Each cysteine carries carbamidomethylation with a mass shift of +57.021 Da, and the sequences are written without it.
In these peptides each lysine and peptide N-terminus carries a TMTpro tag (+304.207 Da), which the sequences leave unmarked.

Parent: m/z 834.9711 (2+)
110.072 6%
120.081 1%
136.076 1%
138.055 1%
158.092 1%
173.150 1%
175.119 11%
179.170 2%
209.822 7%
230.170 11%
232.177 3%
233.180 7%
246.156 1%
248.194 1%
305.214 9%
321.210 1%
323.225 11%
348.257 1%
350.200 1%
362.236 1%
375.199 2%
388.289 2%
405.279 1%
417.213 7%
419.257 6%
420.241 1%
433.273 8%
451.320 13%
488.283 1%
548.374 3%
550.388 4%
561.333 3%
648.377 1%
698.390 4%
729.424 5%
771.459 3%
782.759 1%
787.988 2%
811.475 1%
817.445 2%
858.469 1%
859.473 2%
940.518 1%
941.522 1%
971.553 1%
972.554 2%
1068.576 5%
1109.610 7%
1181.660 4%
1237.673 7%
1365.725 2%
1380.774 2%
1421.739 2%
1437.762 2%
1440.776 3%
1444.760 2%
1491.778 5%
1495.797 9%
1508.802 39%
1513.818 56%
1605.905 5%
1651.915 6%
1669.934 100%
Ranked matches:
* QQHIEQLLAER: 90%
PTMs: only the fixed ones
Elemental formula: C66[13C]7H122N20[15N]2O22
Theoretical neutral mass: 1667.9280 Da
Precursor mass error: -0.2 ppm
Intensity explained: 16%
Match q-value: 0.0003
Residues the ladder does not order: A9-E10
Matched peaks:
  175.12 y1
  375.20 y3
  488.28 y4
  729.42 y6
  858.47 y7
  971.55 y8
  433.27 b1
  561.33 b2
  698.39 b3
  811.48 b4
  940.52 b5
  1068.58 b6
  1181.66 b7
  158.09 y1-NH3
  405.28 a1
  110.07 imm H
  305.21 cleaved tag
  941.52 b5 isotope

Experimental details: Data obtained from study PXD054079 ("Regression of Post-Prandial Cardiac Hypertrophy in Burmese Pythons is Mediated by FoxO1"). The analysed material came from Python bivittatus. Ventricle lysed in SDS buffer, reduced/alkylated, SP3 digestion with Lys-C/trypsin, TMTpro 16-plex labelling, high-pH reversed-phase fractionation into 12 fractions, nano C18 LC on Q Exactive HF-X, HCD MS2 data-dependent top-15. The protease here was trypsin. Measured on Q Exactive HF-X. Charge deconvolution was applied to those fragments whose charge was readable.